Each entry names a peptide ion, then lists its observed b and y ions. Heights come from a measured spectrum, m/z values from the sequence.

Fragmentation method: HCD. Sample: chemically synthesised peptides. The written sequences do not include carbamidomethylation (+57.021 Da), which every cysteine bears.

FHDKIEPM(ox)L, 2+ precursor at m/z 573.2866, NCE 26
376.190=100.00 "y3"
507.739=81.01 "b8^2"
499.752=77.00 "y8^2"
285.135=74.02 "b2"
770.383=74.02 "b6"
861.439=60.99 "y7"
641.341=14.00 "b5"
279.137=13.00 "y2"
400.162=11.00 "b3"
434.222=11.00 "b7^2"
528.257=8.00 "b4"
746.412=7.00 "y6"
505.233=5.00 "y4"
867.436=5.00 "b7"
1014.471=4.00 "b8"
998.498=3.00 "y8"
132.102=2.00 "y1"
618.317=2.00 "y5"

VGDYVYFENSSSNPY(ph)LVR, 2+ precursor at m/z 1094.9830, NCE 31
727.354=100.00 "y5"
435.187=81.01 "b4"
1492.647=70.02 "y12"
1655.710=58.01 "y13"
1216.536=56.98 "y10"
272.124=52.00 "b3"
1102.493=49.00 "y9"
1015.461=42.99 "y8"
1345.578=35.01 "y11"
928.429=32.01 "y7"
534.256=26.00 "b5"
841.397=25.00 "y6"
175.119=22.00 "y1"
387.271=12.00 "y3"
697.319=11.00 "b6"
274.187=10.00 "y2"
630.301=7.00 "y4"
844.388=6.00 "b7"
1754.779=6.00 "y14"
973.430=3.00 "b8"
1087.473=2.00 "b9"
1174.505=2.00 "b10"
157.097=1.00 "b2"

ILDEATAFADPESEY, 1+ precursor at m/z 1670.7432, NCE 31
624.251=100.00 "y5"
714.367=29.00 "b7"
542.282=21.00 "b5"
342.202=18.01 "b3"
643.330=16.00 "b6"
739.278=13.00 "y6"
861.435=13.00 "b8"
471.245=10.00 "b4"
227.175=8.00 "b2"
398.156=8.00 "y3"
932.472=6.00 "b9"
182.081=5.00 "y1"
1047.499=5.00 "b10"
957.384=4.00 "y8"
1028.421=3.00 "y9"

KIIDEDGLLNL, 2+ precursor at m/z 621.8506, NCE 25
884.472=100.00 "b8"
997.556=93.02 "b9"
246.145=54.00 "y2"
1111.599=20.00 "b10"
771.388=16.00 "b7"
359.229=10.00 "y3"
132.102=9.00 "y1"
355.270=9.00 "b3"
499.282=7.00 "b9^2"
556.303=7.00 "b10^2"
599.340=6.00 "b5"
714.367=6.00 "b6"
442.740=5.00 "b8^2"
470.297=4.00 "b4"
242.186=2.00 "b2"
888.431=2.00 "y8"
1001.515=1.00 "y9"

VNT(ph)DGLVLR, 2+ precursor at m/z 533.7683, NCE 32
557.377=100.00 "y5"
672.404=62.01 "y6"
387.271=52.00 "y3"
214.119=47.00 "b2"
288.203=32.01 "y2"
175.119=24.00 "y1"
500.355=16.00 "y4"
967.461=15.00 "y8"
853.418=13.00 "y7"
484.234=5.00 "y8^2"
510.160=4.00 "b4"

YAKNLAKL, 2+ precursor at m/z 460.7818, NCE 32
260.197=100.00 "y2"
686.456=100.00 "y6"
757.493=75.00 "y7"
661.367=74.02 "b6"
235.108=64.99 "b2"
132.102=54.98 "y1"
558.361=47.00 "y5"
379.250=37.01 "y7^2"
590.330=35.01 "b5"
343.732=32.01 "y6^2"
331.234=26.00 "y3"
477.246=24.00 "b4"
363.203=21.00 "b3"
444.318=18.99 "y4"

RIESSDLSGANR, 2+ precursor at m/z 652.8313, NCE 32
688.326=100.00 "b6"
617.337=97.02 "y6"
175.119=37.01 "y1"
1148.554=25.00 "y11"
906.428=22.00 "y9"
1130.544=21.00 "b11"
399.235=20.00 "b3"
1035.470=16.00 "y10"
801.410=15.00 "b7"
945.464=15.00 "b9"
888.442=14.00 "b8"
1016.501=13.00 "b10"
504.252=10.00 "y5"
270.192=7.00 "b2"
417.220=7.00 "y4"
573.299=4.00 "b5"

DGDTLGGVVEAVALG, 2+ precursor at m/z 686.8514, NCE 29
189.123=100.00 "y2"
1014.474=87.01 "b11"
1113.542=50.00 "b12"
1184.579=47.00 "b13"
715.326=40.99 "b8"
502.214=34.01 "b5"
389.130=32.01 "b4"
943.437=27.00 "b10"
260.160=23.00 "y3"
288.083=23.00 "b3"
814.394=21.00 "b9"
616.257=11.00 "b7"
359.229=6.00 "y4"

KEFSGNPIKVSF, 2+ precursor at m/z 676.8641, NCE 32
873.446=100.00 "b8"
663.310=84.23 "b6"
550.809=56.17 "b10^2"
253.118=52.66 "y2"
480.282=36.85 "y4"
166.086=29.84 "y1"
1001.541=28.08 "b9"
594.325=22.81 "b11^2"
690.419=22.81 "y6"
1095.583=15.80 "y10"
258.145=12.29 "b2"
380.685=12.29 "b7^2"
405.213=12.29 "b3"
760.362=10.53 "b7"
352.187=8.77 "y3"
948.515=8.77 "y9"
1100.610=8.77 "b10"
1224.626=8.77 "y11"
492.245=5.26 "b4"
549.267=5.26 "b5"
332.158=3.51 "b6^2"
437.227=3.51 "b8^2"
861.483=3.51 "y8"
593.366=1.76 "y5"
804.461=1.76 "y7"

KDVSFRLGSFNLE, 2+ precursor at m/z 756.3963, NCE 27
682.870=100.00 "b12^2"
626.328=84.62 "b11^2"
244.129=15.38 "b2"
261.145=15.38 "y2"
343.198=15.38 "b3"
1169.595=15.38 "y10"
1268.663=15.38 "y11"
148.060=7.69 "y1"
733.399=7.69 "b6"
1137.605=7.69 "b10"
1251.648=7.69 "b11"
1383.690=7.69 "y12"

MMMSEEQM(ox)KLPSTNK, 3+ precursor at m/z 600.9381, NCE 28
769.863=100.00 "y13^2"
546.288=37.01 "y5"
704.343=37.01 "y12^2"
835.383=37.01 "y14^2"
263.088=34.01 "b2"
659.372=9.00 "y6"
660.827=7.00 "y11^2"
147.113=5.00 "y1"
596.306=5.00 "y10^2"
787.467=5.00 "y7"
261.156=4.00 "y2"
362.203=3.00 "y3"
394.129=3.00 "b3"
449.235=2.00 "y4"
934.503=2.00 "y8"
531.784=1.00 "y9^2"
571.721=1.00 "b9^2"
1062.561=1.00 "y9"
1142.435=1.00 "b9"